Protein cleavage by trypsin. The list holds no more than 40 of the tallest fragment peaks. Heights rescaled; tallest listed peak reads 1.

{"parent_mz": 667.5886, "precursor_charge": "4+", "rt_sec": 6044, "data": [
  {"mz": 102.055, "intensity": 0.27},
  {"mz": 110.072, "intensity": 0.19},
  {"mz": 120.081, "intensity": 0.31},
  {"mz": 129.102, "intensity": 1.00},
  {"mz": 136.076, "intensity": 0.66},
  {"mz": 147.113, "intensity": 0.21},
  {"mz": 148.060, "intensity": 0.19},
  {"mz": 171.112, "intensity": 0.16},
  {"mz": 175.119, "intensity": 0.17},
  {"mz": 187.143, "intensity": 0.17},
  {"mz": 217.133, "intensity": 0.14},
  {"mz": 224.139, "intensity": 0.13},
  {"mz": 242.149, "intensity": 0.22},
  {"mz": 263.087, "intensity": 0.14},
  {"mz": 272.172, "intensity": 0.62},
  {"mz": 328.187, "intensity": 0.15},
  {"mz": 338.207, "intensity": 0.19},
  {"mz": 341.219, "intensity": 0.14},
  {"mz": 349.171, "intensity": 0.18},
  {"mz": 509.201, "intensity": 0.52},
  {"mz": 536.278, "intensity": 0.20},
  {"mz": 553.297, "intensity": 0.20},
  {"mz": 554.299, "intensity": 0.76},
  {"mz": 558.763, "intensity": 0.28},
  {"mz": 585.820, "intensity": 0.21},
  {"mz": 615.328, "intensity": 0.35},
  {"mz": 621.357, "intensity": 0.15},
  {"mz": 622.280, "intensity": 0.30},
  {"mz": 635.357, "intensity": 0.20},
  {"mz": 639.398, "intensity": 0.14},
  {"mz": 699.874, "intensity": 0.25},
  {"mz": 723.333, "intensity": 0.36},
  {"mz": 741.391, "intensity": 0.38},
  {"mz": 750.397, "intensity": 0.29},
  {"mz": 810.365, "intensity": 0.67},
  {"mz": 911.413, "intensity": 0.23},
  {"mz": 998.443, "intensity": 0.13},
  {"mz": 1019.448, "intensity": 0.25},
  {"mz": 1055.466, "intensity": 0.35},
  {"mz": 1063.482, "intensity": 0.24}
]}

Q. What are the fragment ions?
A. 129.10 [y(1)-18] | 810.37 [y(7)] | 509.20 [y(4)] | 741.39 [b(13)-18^2] | 723.33 [y(6)] | 1055.47 [y(10)] | 615.33 [b(5)] | 622.28 [y(5)] | 750.40 [b(13)^2] | 102.06 [imm(E)] | 699.87 [b(12)^2] | 911.41 [y(8)] | 147.11 [y(1)] | 585.82 [b(10)^2] | 635.36 [b(11)^2] | 349.17 [y(3)] | 998.44 [y(9)]

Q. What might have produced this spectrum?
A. KNC(+57.02)LVKNLEAVETLGSTSTIC(+57.02)SDK
Confidence: near certain
Runners-up: nothing close

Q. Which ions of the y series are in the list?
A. y1, y3, y4, y5, y6, y7, y8, y9 and y10.

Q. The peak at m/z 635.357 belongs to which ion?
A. Peak m/z 635.357 -> b(11)^2: the first 11 residues (KNCLVKNLEAV), charge 2+.

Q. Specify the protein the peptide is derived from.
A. Sodium/potassium-transporting ATPase subunit alpha-1 (Atp1a1, Q8VDN2), residues 354 to 377 (not unique: other genes encoding it, 3).

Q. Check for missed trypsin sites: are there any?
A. 2 left uncut: after K1 and K6.